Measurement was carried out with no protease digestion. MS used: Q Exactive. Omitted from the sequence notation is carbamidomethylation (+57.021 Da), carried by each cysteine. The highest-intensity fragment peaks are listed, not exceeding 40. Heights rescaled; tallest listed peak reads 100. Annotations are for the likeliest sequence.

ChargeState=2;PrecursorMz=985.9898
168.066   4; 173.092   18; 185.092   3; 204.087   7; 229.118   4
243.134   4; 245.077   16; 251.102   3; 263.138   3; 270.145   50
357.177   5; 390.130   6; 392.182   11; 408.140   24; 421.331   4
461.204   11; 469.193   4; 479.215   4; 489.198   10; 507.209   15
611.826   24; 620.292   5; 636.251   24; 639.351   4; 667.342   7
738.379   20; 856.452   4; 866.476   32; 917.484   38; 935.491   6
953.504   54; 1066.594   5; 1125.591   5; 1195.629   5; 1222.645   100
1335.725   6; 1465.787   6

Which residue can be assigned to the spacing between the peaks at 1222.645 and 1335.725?
Here the gap is 113.080, a match for leucine or isoleucine (L/I) with its residue mass of 113.084.

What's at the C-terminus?
Glycine (G)

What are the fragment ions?
y_2 (173.092) | y_3 (270.145) | y_4 (357.177) | y_12 (1125.591) | y_13 (1222.645) | y_13²⁺ (611.826) | y_14 (1335.725) | b_2 (245.077) | b_3 (408.140) | b_4 (507.209) | b_5 (636.251) | y_8-NH3 (738.379) | b_3-H2O (390.130) | b_4-H2O (489.198) | a_4 (479.215) | int(PS) (185.092) | int(VE) (229.118) | int(EL) (243.134) | int(YV) (263.138) | int(YVE) (392.182)

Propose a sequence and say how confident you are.
EDYVELPPSVSQAAKSPPG
Chance of being right: 99%

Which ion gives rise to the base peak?
Ion y_13 is the peak at m/z 1222.645: the last 13 residues (PPSVSQAAKSPPG), charge 1+.

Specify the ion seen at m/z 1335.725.
At m/z 1335.725 the ion is y_14, which denotes the last 14 residues (LPPSVSQAAKSPPG), charge 1+.

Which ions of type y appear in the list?
y2, y3, y4, y12, y13 and y14.

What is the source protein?
Cytokine receptor common subunit beta (Csf2rb, P26955, Mus musculus), residues 763 to 781.